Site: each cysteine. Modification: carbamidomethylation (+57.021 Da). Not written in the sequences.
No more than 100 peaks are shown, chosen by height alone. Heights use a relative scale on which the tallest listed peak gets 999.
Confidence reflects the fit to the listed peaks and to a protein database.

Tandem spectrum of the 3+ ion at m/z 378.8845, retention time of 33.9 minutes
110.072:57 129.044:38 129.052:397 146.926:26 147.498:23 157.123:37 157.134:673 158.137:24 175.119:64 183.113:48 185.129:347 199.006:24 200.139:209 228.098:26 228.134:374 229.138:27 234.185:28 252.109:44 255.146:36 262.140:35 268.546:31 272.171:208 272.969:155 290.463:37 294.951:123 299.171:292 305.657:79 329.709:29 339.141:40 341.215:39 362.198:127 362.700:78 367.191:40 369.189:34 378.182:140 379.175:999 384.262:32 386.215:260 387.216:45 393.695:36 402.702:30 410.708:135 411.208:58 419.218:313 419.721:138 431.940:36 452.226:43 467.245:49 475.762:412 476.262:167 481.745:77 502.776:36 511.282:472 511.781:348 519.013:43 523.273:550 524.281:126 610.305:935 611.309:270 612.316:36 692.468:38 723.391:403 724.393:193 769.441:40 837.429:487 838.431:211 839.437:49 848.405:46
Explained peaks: 175.12 y1 +R, 272.17 y2 +P, 386.22 y3 +N, 523.27 y4 +H, 262.14 y4^2, 610.31 y5 +S, 305.66 y5^2, 723.39 y6 +L, 362.20 y6^2, 837.43 y7 +N, 419.22 y7^2, 475.76 y8^2 +L, 511.28 y9^2 +A, 185.13 b2 +IA, 255.15 y2-NH3, 369.19 y3-NH3, 410.71 y7-NH3^2, 467.25 y8-NH3^2, 157.13 a2, 200.14 int. LN-CO, 228.13 int. LN, 252.11 int. HN, 299.17 int. ALN, 339.14 int. SHN, 341.22 int. LNL, 452.23 int. NLSH, 110.07 immonium H, 158.14 a2 M+1, 229.14 int. LN M+1, 362.70 y6^2 M+1, 387.22 y3 M+1, 411.21 y7-NH3^2 M+1, 419.72 y7^2 M+1, 476.26 y8^2 M+1, 511.78 y9^2 M+1, 524.28 y4 M+1, 611.31 y5 M+1, 612.32 y5 M+2, 724.39 y6 M+1, 838.43 y7 M+1, 839.44 y7 M+2
First choice: IALNLSHNPR (firm)
Calculated monoisotopic mass: 1133.6305 Da | Share of listed intensity explained: 76% | Taxon: Homo sapiens | Observed mass: 1133.632 Da

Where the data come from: The sample analysed here came from Homo sapiens. Fragmentation: HCD.